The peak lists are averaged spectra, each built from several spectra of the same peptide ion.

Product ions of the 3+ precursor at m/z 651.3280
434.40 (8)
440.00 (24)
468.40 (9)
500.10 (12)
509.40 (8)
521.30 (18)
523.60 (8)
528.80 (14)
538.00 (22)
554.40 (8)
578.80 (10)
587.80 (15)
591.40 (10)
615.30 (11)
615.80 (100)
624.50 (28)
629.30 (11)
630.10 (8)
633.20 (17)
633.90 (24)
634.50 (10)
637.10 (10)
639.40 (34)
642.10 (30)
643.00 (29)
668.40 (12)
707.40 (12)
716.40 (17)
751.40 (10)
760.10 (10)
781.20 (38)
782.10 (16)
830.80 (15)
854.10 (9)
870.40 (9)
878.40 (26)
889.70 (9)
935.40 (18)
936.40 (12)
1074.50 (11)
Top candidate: SHALFM[+15.9949]VGSAGPLFSSTAR
Confidence: strong
Other contenders: none found
Modifications: oxidation on M6 | Calculated mass: 1950.9622 Da | Share of listed intensity explained: 45% | Source protein: Chromatin structure-remodeling complex subunit rsc58 (rsc58, Q10412) | Organism: Schizosaccharomyces pombe | Order taken from the database: S1-A10, S16-T17
Peak labels:
y_4 434.40
y_8^2 440.00
y_9^2 468.40
b_10^2 509.40
y_5 521.30
b_11-18^2 528.80
b_11^2 538.00
b_13-18^2 633.90
y_6 668.40
b_14-18^2 707.40
b_14^2 716.40
b_15^2 760.10
y_7 781.20
y_7 isotope 782.10
b_17^2 854.10
y_8 878.40
b_18^2 889.70
y_9 935.40
y_9 isotope 936.40
b_11 1074.50

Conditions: The material is from Schizosaccharomyces pombe. Precursors were fragmented using CID. Expect fragment mass errors of up to 0.5 m/z.